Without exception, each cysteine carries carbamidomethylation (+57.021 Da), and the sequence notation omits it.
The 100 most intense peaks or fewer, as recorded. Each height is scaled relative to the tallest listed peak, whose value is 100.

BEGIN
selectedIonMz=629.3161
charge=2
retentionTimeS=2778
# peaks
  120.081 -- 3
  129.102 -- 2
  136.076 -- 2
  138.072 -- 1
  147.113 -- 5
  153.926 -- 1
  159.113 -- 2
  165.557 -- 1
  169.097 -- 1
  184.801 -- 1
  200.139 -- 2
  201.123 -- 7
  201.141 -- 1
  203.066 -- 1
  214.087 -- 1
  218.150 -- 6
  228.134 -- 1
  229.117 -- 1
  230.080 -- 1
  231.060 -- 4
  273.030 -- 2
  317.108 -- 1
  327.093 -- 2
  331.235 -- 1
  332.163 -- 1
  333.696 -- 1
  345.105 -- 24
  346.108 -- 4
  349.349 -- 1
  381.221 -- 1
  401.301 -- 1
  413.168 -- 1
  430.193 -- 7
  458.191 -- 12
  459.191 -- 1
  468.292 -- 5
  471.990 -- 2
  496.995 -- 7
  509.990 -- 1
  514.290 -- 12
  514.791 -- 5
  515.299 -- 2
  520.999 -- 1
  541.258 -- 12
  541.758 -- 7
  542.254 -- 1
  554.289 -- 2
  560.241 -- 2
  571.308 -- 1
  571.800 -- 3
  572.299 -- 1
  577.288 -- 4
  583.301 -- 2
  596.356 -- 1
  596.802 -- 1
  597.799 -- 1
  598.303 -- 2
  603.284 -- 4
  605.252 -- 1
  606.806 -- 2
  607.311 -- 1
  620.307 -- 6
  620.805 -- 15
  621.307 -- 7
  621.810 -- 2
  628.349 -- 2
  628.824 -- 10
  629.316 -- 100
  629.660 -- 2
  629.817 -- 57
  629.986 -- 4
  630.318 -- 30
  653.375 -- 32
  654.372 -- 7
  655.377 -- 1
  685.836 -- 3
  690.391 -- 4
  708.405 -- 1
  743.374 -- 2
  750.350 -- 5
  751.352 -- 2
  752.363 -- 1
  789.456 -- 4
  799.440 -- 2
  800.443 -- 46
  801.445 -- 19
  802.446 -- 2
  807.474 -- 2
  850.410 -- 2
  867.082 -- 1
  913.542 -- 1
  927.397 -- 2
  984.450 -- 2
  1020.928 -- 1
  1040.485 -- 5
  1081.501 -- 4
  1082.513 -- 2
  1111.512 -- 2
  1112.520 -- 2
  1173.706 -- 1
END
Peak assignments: 147.113 = y1 +K; 218.150 = y2 +A; 331.235 = y3 +L; 468.292 = y4 +H; 596.356 = y5 +Q; 653.375 = y6 +G; 800.443 = y7 +F; 913.542 = y8 +L; 514.290 = y9^2 +N; 571.800 = y10^2 +D; 231.060 = b2 +DD; 345.105 = b3 +N; 458.191 = b4 +L; 605.252 = b5 +F; 927.397 = b8 +GQH; 1040.485 = b9 +L; 1111.512 = b10 +A; 129.102 = y1-H2O; 200.139 = y2-H2O; 201.123 = y2-NH3; 327.093 = b3-H2O; 203.066 = a2; 317.108 = a3; 430.193 = a4; 620.307 = parent-H2O^2; 620.805 = parent-NH3^2; 629.316 = parent^2; 228.134 = internal NL; 230.080 = internal DN; 120.081 = immonium F; 346.108 = b3 iso1; 459.191 = b4 iso1; 514.791 = y9^2 iso1; 572.299 = y10^2 iso1; 621.307 = parent-NH3^2 iso1; 621.810 = parent-NH3^2 iso2; 629.817 = parent^2 iso1; 630.318 = parent^2 iso2; 801.445 = y7 iso1; 802.446 = y7 iso2; 1112.520 = b10 iso1
Assignment: DDNLFGQHLAK (prob. 99%)
Matched intensity: 75%
Protein: Torsin-1A (TOR1A, O14656)
Residues: 66-76
Taxon: Homo sapiens
Neutral mass: 1256.618 Da

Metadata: The biological source of the sample is Homo sapiens. Ion dissociation was performed by HCD.